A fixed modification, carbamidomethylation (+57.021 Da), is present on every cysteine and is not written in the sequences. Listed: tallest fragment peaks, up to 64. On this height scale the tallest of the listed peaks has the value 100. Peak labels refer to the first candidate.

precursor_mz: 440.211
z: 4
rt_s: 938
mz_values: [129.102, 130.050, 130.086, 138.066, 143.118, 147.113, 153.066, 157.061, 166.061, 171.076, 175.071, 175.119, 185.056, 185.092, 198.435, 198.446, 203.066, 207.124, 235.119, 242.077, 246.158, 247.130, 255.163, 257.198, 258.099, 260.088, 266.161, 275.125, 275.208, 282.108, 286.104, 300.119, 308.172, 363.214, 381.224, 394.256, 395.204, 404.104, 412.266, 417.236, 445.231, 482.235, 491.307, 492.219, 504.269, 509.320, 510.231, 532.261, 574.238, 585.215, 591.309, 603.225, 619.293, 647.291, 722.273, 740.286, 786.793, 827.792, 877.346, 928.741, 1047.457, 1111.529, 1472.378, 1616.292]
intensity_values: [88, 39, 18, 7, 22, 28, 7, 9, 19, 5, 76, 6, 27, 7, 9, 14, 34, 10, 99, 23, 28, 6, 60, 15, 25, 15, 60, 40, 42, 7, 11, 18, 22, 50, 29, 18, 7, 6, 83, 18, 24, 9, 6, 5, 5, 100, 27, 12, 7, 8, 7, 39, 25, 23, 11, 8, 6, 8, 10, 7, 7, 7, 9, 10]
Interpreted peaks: y1 (147.11) | y2 (275.21) | y3 (412.27) | y4 (509.32) | y4^2 (255.16) | y10 (1111.53) | b2 (203.07) | b3 (260.09) | b5 (510.23) | b6 (647.29) | y1-H2O (129.10) | y1-NH3 (130.09) | y2-H2O (257.20) | y3-H2O (394.26) | y4-H2O (491.31) | b2-H2O (185.06) | b3-H2O (242.08) | b5-H2O (492.22) | a2 (175.07) | a5 (482.24) | a6 (619.29) | int. PSD-H2O (282.11) | int. PSD (300.12) | int. GLH (308.17) | int. PHK (363.21) | int. SGLH (395.20) | int. GLHH (445.23) | int. PSDSTD (603.23)
Call: DSGLHHPSDSTDPHKK (99%)
Monoisotopic mass: 1756.8129 Da; Bond coverage: 8 of 15; Taxon: Schistosoma mansoni; Measured neutral mass: 1756.815 Da; Residues the ladder does not order: D1-S2, L4-H5, P7-D12

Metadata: This sample is of Schistosoma mansoni origin. Protease: trypsin.